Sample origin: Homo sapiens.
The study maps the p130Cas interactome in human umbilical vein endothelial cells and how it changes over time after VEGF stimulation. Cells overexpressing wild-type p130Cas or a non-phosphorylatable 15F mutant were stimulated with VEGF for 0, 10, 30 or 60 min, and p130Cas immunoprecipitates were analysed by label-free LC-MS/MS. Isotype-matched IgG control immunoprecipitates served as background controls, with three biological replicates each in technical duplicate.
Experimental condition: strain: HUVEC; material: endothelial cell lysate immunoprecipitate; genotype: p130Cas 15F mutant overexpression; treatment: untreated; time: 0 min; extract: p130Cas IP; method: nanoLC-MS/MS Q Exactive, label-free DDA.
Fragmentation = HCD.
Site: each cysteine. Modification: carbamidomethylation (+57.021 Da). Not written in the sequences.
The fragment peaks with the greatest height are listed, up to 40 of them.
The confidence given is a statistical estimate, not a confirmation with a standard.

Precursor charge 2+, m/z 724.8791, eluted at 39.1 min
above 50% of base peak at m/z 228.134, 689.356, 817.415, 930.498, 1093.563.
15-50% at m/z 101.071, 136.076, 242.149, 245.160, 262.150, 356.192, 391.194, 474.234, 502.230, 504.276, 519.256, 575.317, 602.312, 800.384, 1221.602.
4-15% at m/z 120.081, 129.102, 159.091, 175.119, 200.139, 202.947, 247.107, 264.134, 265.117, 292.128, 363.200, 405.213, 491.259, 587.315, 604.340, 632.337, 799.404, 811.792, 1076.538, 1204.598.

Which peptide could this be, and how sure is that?
  GGIQYLQNAIESR	99%

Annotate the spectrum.
817.415 [y7] | 1093.563 [y9] | 930.498 [y8] | 689.356 [y6] | 228.134 [b3] | 262.150 [y2] | 391.194 [y3] | 602.312 [y10-H2O(2+)] | 504.276 [y4] | 356.192 [b4] | 242.149 [int IQ] | 575.317 [y5] | 101.071 [immonium Q] | 519.256 [b5] | 136.076 [immonium Y] | 502.230 [b5-NH3] | 800.384 [y7-NH3] | 175.119 [y1] | 200.139 [a3] | 799.404 [y7-H2O] | 292.128 [int QY] | 405.213 [int IQY] | 491.259 [a5] | 632.337 [b6] | 604.340 [a6] | 264.134 [int QY-CO] | 1076.538 [y9-NH3] | 1204.598 [y10-NH3]

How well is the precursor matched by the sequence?
We calculate m/z 724.8782, so the error is +1.2 ppm.